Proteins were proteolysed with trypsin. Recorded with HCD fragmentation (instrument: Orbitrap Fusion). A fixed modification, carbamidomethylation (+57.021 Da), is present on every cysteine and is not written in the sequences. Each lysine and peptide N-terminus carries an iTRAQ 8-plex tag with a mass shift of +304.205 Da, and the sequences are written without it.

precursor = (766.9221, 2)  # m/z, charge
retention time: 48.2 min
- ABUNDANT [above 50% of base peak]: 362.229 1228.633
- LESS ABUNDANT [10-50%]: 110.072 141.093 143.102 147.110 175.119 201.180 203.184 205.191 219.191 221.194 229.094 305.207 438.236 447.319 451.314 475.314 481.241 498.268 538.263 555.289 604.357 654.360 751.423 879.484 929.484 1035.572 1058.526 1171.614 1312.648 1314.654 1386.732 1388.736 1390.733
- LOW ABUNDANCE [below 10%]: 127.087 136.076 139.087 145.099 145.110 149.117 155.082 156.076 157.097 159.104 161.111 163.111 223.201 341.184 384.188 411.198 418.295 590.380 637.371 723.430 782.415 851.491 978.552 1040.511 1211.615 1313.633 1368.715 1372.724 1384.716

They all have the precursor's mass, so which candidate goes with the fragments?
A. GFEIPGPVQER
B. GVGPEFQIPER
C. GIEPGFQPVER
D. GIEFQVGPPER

D, GIEFQVGPPER. Matched b and y fragment ions: 5 for A, 3 for B, 7 for C and 15 for D.

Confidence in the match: very strong
Matched peaks: y1 at 175.12 | y4 at 498.27 | y5 at 555.29 | y6 at 654.36 | y7 at 782.42 | y8 at 929.48 | y9 at 1058.53 | y10 at 1171.61 | b1 at 362.23 | b2 at 475.31 | b3 at 604.36 | b4 at 751.42 | b5 at 879.48 | b6 at 978.55 | b7 at 1035.57 | y3-NH3 at 384.19 | y4-NH3 at 481.24 | y5-NH3 at 538.26 | y9-H2O at 1040.51 | a2 at 447.32 | a4 at 723.43 | a5 at 851.49 | GP-CO internal at 127.09 | GP internal at 155.08 | VG internal at 157.10